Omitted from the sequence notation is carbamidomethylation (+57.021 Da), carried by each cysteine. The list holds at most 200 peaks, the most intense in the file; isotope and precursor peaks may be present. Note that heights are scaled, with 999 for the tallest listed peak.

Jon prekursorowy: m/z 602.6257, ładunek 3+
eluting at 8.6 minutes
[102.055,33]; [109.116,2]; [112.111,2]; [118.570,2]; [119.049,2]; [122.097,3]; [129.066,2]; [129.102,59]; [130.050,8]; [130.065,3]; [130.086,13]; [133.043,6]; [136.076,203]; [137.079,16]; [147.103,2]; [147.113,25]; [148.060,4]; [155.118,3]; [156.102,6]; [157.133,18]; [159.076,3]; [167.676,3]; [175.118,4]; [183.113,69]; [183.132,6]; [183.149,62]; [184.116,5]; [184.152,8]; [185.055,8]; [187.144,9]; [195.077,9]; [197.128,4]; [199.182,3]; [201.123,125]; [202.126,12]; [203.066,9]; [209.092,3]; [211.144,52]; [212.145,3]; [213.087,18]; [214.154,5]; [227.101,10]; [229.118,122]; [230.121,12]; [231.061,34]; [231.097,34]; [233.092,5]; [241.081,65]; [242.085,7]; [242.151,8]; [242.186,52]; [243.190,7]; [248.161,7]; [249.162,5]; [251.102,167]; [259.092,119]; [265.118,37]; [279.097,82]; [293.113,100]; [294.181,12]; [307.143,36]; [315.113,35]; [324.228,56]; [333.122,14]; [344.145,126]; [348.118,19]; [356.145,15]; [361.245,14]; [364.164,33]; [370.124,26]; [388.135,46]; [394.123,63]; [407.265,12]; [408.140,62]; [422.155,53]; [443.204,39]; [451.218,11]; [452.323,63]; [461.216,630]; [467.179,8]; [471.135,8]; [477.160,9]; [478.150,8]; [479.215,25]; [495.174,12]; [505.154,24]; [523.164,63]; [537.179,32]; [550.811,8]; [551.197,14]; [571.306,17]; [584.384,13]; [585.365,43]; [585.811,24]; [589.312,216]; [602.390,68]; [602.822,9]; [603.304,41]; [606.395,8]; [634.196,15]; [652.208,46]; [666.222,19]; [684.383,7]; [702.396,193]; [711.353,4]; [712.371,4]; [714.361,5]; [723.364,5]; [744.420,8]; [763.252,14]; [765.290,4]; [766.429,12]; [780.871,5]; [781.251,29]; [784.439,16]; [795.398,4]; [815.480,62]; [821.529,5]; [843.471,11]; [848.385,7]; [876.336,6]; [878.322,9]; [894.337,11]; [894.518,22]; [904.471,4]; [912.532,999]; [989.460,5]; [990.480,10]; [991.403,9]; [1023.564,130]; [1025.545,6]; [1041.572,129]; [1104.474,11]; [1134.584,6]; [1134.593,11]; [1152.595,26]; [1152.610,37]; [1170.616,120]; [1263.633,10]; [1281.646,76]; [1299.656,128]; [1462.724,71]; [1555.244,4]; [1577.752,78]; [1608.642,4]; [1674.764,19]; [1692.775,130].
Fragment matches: y1 +K = 147.113 | y2 +C = 307.143 | y3 +G = 364.164 | y4 +P = 461.216 | y5 +K = 589.312 | y6 +L = 702.396 | y7 +I = 815.480 | y8 +P = 912.532 | y9 +E = 1041.572 | y10 +E = 1170.616 | y10^2+ = 585.811 | y11 +E = 1299.656 | y12 +Y = 1462.724 | y13 +D = 1577.752 | y14 +D = 1692.775 | b2 +ID = 229.118 | b3 +D = 344.145 | b6 +YEE = 765.290 | b7 +E = 894.337 | b9 +PI = 1104.474 | y1-H2O = 129.102 | y1-NH3 = 130.086 | y4-H2O = 443.204 | y9-H2O = 1023.564 | y10-H2O = 1152.610 | y11-H2O = 1281.646 | y13-NH3^2+ = 780.871 | y14-H2O = 1674.764 | a2 = 201.123 | int(PI-CO) = 183.149 | int(DD-CO) = 203.066 | int(EP-H2O) = 209.092 | int(PI) = 211.144 | int(EP) = 227.101 | int(DD) = 231.061 | int(EE-CO) = 231.097 | int(EE-H2O) = 241.081 | int(LK) = 242.186 | int(DY-CO) = 251.102 | int(EE) = 259.092 | int(YE-CO) = 265.118 | int(DY) = 279.097 | int(YE) = 293.113 | int(PGC) = 315.113 | int(PIL) = 324.228 | int(EEP) = 356.145 | int(EEE-H2O) = 370.124 | int(EEE) = 388.135 | int(DDY) = 394.123 | int(DYE) = 408.140 | int(YEE) = 422.155 | int(PILK) = 452.323 | int(DDYE) = 523.164 | int(DYEE) = 537.179 | int(YEEE) = 551.197 | int(PILKPG) = 606.395 | imm E = 102.055 | imm C(cam) = 133.043 | imm Y = 136.076 | imm Y isotope = 137.079 | int(PI-CO) isotope = 184.152 | a2 isotope = 202.126 | int(PI) isotope = 212.145 | b2 isotope = 230.121 | int(EE-H2O) isotope = 242.085 | int(LK) isotope = 243.190
ID: IDDYEEEPILKPGCK [secure]
Error: -0.0 ppm; Share of listed intensity explained: 85%; Cleavages seen: 14 of 14; Measured neutral mass: 1804.855 Da

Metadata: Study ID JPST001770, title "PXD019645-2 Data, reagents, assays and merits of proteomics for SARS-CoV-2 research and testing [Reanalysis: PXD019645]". Proteolysis was carried out with trypsin. These spectra were measured on Orbitrap Fusion Lumos.